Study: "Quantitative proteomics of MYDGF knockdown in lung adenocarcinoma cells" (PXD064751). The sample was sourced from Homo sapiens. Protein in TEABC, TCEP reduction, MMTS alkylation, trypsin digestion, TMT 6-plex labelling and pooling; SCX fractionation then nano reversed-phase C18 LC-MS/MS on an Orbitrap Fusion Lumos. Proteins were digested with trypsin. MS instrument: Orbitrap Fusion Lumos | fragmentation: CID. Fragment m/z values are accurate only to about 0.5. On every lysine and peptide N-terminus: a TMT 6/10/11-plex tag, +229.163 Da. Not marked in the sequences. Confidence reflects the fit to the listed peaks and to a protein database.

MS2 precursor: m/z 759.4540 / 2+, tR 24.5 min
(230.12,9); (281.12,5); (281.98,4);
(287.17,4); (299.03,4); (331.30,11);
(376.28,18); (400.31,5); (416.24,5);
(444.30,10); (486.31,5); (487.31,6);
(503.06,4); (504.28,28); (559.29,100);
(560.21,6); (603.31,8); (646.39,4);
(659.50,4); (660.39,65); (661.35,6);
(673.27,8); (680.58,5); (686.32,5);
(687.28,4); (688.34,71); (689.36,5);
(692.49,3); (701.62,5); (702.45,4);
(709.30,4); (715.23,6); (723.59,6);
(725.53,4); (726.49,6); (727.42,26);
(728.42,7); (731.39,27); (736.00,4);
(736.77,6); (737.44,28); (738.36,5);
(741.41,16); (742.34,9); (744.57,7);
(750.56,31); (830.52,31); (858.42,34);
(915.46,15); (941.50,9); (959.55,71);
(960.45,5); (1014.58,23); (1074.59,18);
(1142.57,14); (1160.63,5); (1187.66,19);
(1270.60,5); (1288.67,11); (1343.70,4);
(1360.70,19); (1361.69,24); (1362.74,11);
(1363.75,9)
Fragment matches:
376.28 y1
504.28 y2
603.31 y3
660.39 y4
830.52 y6
959.55 y7
1074.59 y8
1187.66 y9
331.30 b1
444.30 b2
559.29 b3
688.34 b4
858.42 b6
915.46 b7
1014.58 b8
1142.57 b9
486.31 y2-H2O
487.31 y2-NH3
941.50 y7-H2O
741.41 b5-H2O
416.24 a2
731.39 a5
750.56 p-H2O^2
560.21 b3 13C
661.35 y4 13C
689.36 b4 13C
742.34 b5-H2O 13C
960.45 y7 13C
Interpretation: TLDEAVGVQK
Assignment confidence: very strong
Other candidates: none
Modifications: only the fixed ones
Elemental formula: C61[13C]8H118N14[15N]2O21
Monoisotopic mass: 1516.8867 Da
Error: +4.5 ppm
Bond coverage: 8 of 9
From protein: Bridge-like lipid transfer protein family member 2 (BLTP2, Q14667)
Protein positions: 837-846
Taxon: Homo sapiens
Precursor neutral mass: 1516.893 Da
Stretches of unproven order: A5-V6